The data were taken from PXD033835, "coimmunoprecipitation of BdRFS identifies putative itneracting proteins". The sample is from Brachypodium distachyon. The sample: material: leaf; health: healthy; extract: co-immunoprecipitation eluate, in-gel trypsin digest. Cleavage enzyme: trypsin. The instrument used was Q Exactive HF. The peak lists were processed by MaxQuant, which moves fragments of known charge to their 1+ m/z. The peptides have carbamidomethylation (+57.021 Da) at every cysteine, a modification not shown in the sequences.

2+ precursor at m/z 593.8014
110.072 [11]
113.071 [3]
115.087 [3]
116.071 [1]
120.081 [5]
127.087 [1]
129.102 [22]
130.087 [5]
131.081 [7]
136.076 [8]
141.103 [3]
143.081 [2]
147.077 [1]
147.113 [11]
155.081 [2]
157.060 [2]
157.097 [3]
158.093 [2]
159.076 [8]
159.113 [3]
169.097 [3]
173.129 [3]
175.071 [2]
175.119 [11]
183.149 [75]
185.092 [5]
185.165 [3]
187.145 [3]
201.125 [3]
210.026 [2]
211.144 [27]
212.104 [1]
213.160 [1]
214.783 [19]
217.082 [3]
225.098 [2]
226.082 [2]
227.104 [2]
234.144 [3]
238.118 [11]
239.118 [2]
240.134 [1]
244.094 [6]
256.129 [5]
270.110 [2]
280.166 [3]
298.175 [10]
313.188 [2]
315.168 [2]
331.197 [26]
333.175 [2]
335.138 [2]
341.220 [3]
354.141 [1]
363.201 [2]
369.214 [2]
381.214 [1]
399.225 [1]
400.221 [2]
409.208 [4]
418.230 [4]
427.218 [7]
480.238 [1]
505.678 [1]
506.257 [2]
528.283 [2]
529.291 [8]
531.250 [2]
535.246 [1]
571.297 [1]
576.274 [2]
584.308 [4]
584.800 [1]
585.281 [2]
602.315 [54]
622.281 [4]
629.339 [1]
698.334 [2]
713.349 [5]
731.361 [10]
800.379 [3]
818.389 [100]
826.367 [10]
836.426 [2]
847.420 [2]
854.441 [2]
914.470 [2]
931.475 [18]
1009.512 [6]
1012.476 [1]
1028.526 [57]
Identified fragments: y(8) at 818.389 | internal PI-CO at 183.149 | y(10) at 1028.526 | y(6) at 602.315 | internal PI at 211.144 | y(3) at 331.197 | y(1)-H2O at 129.102 | y(9) at 931.475 | b(3)-H2O at 238.118 | y(1) at 147.113 | internal SPI at 298.175 | y(7) at 731.361 | b(2) at 159.076 | a(2) at 131.081 | internal PISE at 427.218 | b(3) at 256.129 | internal SP at 185.092 | y(7)-H2O at 713.349 | y(1)-NH3 at 130.087 | y(4) at 418.230 | y(6)-H2O at 584.308 | internal SP-CO at 157.097 | internal SPI-H2O at 280.166 | internal IS at 201.125 | a(4) at 341.220 | y(2) at 234.144 | internal IS-CO at 173.129 | y(8)-H2O at 800.379 | internal SE at 217.082 | y(4)-H2O at 400.221 | b(4) at 369.214 | y(3)-H2O at 313.188 | internal SS-H2O at 157.060 | internal SS at 175.071 | internal EP at 227.104 | y(10)-NH3^2 at 506.257 | parent-H2O^2 at 584.800 | internal SS-CO at 147.077
Putative IDs:
1. ASPISEPSSPSK [99%]
Chemical formula: C50H83N13O20 | Share of listed intensity explained: 75% | Backbone bonds with an ion: 9 of 11 | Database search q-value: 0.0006 | Organism: Brachypodium distachyon | Precursor neutral mass: 1185.588 Da | Termini: one end was not made by the enzyme | Residues the ladder does not order: A1-S2, P7-S8